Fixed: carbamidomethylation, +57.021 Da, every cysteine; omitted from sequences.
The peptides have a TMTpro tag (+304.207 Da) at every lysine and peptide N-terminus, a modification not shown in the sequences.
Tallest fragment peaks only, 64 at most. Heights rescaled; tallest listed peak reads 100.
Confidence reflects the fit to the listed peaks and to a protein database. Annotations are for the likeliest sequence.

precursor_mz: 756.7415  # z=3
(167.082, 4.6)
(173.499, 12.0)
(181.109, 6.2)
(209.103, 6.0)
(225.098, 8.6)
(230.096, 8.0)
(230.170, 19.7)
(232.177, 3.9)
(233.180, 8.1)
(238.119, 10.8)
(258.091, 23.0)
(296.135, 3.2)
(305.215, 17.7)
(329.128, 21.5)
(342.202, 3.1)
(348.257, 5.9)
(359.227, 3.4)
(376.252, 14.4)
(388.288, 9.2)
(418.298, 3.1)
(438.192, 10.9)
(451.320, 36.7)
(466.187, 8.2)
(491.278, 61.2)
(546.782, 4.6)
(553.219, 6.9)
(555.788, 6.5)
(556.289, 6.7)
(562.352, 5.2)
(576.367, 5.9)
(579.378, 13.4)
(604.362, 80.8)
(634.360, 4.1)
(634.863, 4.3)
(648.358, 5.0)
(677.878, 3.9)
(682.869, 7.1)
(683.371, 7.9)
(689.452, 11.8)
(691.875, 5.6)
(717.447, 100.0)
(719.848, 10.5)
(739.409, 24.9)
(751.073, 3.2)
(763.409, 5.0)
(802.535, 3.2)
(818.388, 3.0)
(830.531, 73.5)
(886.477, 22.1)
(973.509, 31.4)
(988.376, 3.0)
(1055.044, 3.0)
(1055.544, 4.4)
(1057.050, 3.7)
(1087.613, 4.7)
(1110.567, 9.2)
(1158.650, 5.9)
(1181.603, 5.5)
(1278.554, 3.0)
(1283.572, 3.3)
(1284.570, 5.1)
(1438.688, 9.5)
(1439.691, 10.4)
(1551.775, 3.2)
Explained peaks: AH-28 internal 181.109, AH internal 209.103, HS internal 225.098, PC-28 internal 230.096, PC internal 258.091, AHS internal 296.135, intact tag 305.215, PCA internal 329.128, DLI internal 342.202, a1 348.257, b1 376.252, y1 451.320, PCAH internal 466.187, b2 491.278, y6-18^2 546.782, PCAHS internal 553.219, y6^2 555.788, y6^2 M+1 556.289, y2-17 562.352, a3 576.367, y2 579.378, b3 604.362, b9^2 648.358, b10-18^2 682.869, b10-18^2 M+1 683.371, a4 689.452, b10^2 691.875, b4 717.447, y9^2 719.848, y3 739.409, prec-17^3 751.073, a5 802.535, b5 830.531, y4 886.477, y5 973.509, b7 1087.613, y6 1110.567, b8 1158.650, y7 1181.603, y9 1438.688, y9 M+1 1439.691, y10 1551.775
Peptide candidates:
- ADLILPCAHSFCQK (firm)
PTMs: only the fixed ones
Formula: C88[13C]14H164N22[15N]4O27S2
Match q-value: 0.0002
Observed mass: 2267.203 Da
Order taken from the database: P6-C7

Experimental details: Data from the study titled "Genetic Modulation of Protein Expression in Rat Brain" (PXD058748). Sample source (organism): Rattus norvegicus. The sample: material: whole brain. Protein digestion was performed with trypsin. Acquired on Orbitrap Fusion with HCD.